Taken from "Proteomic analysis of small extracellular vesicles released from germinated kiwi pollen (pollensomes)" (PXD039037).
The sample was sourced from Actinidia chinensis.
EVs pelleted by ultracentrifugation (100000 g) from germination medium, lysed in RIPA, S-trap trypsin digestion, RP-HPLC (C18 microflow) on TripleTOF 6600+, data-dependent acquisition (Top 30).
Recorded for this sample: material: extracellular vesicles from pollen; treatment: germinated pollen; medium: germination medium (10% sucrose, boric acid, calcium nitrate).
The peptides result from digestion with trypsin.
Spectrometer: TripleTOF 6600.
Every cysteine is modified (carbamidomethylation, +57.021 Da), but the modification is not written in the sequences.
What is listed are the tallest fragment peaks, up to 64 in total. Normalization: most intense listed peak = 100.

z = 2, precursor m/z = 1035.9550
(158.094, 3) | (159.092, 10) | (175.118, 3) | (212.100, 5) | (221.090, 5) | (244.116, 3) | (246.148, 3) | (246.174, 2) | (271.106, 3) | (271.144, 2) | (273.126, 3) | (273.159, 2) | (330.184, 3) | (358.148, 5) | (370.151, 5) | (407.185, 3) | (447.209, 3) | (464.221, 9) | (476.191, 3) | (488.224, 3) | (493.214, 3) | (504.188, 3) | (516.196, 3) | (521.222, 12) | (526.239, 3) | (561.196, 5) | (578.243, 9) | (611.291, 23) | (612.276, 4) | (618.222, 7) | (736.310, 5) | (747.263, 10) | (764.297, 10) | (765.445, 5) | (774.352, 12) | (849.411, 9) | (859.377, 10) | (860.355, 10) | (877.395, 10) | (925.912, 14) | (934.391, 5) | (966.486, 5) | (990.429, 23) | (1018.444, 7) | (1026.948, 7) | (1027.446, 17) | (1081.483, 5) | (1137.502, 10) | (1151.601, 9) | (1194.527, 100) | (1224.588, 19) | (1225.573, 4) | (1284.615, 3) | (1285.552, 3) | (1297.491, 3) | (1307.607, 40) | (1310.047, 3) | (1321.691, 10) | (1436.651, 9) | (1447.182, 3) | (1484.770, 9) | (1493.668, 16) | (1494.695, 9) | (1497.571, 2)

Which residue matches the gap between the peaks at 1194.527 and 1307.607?
The separation is 113.080, consistent with leucine or isoleucine (L/I) at residue mass 113.084.

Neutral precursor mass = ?
2069.895 Da, where the mass equals 2 times (m/z − 1.00728).

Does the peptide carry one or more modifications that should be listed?
Nope.

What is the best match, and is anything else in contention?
{"YGWNGGEIGFDTYFSMAR": "99%"}

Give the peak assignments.
158.09 y1-NH3, 159.09 immonium W, 175.12 y1, 221.09 b2, 358.15 int GWN, 447.21 y4-NH3, 464.22 y4, 493.21 a4, 504.19 b4-NH3, 521.22 b4, 578.24 b5, 611.29 y5, 618.22 b6-NH3, 747.26 b7-NH3, 764.30 b7, 774.35 y6, 859.38 b8-H2O, 860.36 b8-NH3, 877.40 b8, 925.91 y16²⁺, 934.39 b9, 990.43 y8, 1026.95 parent-H2O²⁺, 1027.45 parent-NH3²⁺, 1081.48 b10, 1137.50 y9, 1194.53 y10, 1307.61 y11, 1436.65 y12, 1493.67 y13